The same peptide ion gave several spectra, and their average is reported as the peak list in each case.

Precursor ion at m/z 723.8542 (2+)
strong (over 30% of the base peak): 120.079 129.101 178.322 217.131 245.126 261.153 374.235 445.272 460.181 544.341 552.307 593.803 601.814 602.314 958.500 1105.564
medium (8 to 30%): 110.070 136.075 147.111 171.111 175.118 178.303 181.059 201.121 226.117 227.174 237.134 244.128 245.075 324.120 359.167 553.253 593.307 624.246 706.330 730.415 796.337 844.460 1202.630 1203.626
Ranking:
  EDPFNNWVALNK (99%)
Elemental formula: C66H95N17O20
Calculated monoisotopic mass: 1445.6939 Da
Intensity explained: 64%
Bonds covered: 10 of 11
Protein match: Small ribosomal subunit protein bS1 (rpsA, P0AG67)
Location: 438-449
Residues whose order the peaks leave open: E1-D2
Ion assignments: 147.111: y(1) | 261.153: y(2) | 374.235: y(3) | 445.272: y(4) | 544.341: y(5) | 730.415: y(6) | 844.460: y(7) | 958.500: y(8) | 1105.564: y(9) | 1202.630: y(10) | 601.814: y(10)^2 | 245.075: b(2) | 129.101: y(1)-H2O | 244.128: y(2)-NH3 | 593.307: y(10)-NH3^2 | 324.120: b(3)-H2O | 171.111: int(VA) | 217.131: int(PF-CO) | 245.126: int(PF) | 359.167: int(PFN) | 120.079: F immonium | 593.803: y(10)-NH3^2 iso1 | 602.314: y(10)^2 iso1 | 1203.626: y(10) iso1

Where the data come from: The sample material stems from Escherichia coli. The experiment used HCD for fragmentation.